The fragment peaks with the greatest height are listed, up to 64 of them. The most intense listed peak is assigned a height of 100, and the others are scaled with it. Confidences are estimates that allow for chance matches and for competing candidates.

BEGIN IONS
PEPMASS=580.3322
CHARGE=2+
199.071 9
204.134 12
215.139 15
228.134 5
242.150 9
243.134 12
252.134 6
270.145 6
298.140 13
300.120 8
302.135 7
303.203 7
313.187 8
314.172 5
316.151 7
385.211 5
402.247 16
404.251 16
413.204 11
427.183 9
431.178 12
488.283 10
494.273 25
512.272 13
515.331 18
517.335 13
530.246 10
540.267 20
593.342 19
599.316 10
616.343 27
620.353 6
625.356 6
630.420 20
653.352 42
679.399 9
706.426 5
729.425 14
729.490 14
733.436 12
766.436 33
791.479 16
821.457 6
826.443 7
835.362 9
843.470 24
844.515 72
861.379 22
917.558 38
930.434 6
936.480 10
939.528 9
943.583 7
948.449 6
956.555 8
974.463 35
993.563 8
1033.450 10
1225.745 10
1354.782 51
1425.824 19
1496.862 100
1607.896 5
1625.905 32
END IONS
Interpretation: (ac)-SSVDVLLTVGK (0.99)
Modifications: acetylation on the N-terminus; Theoretical neutral mass: 1158.6496 Da; Matched intensity: 22%; Bonds covered: 8 of 10; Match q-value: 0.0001; Precursor neutral mass: 1158.650 Da; Stretches of unproven order: S1-S2, G10-K11
Fragment assignments: {"844.515": "y8", "630.420": "y6", "404.251": "y4", "729.490": "y7", "517.335": "y5", "298.140": "b3-H2O", "204.134": "y2", "431.178": "b4", "530.246": "b5", "199.071": "b2-H2O", "943.583": "y9", "316.151": "b3", "302.135": "internal-SVD", "303.203": "y3", "314.172": "internal-VDV"}

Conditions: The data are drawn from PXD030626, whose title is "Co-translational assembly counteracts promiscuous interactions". This sample is of Saccharomyces cerevisiae origin. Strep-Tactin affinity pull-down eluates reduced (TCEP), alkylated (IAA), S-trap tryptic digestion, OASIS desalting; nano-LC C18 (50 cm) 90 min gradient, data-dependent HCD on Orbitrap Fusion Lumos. Recorded for this sample: material: affinity pull-down eluate. The enzyme used for digestion was trypsin. Acquisition was done on Orbitrap Fusion Lumos. Processing: isotope clusters collapsed and converted to charge 1; other peaks left as measured.